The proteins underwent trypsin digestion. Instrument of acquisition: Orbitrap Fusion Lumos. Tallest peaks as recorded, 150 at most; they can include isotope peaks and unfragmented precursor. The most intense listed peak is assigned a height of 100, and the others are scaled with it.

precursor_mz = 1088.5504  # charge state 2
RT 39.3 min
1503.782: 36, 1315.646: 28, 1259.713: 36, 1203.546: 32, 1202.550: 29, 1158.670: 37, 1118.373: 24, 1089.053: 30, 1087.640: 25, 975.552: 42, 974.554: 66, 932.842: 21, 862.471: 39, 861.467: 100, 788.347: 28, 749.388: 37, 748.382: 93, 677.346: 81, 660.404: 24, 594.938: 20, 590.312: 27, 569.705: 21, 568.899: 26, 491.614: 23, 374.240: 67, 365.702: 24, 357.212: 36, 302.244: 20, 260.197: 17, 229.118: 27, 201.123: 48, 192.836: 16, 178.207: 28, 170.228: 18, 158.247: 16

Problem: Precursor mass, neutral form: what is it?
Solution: First m/z − 1.00728, then × 2: 2175.086 Da.

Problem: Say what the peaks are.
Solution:
260.197 y2 +LK
374.240 y3 +N
590.312 y5 +TD
677.346 y6 +S
748.382 y7 +A
861.467 y8 +L
974.554 y9 +I
1158.670 y11 +AL
1259.713 y12 +T
1503.782 y14 +DE
229.118 b2 +DI
788.347 b7
1202.550 b11
1315.646 b12 +I
357.212 y3-NH3
201.123 a2
749.388 y7 M+1
862.471 y8 M+1
975.552 y9 M+1
1203.546 b11 M+1

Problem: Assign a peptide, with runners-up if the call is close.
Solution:
* DISNDKDETALILASTDNLK: almost certain

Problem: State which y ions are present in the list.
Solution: y2, y3, y5, y6, y7, y8, y9, y11, y12 and y14.

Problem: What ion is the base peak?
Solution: The ion y8 accounts for m/z 861.467: the last 8 residues (LASTDNLK), charge 1+.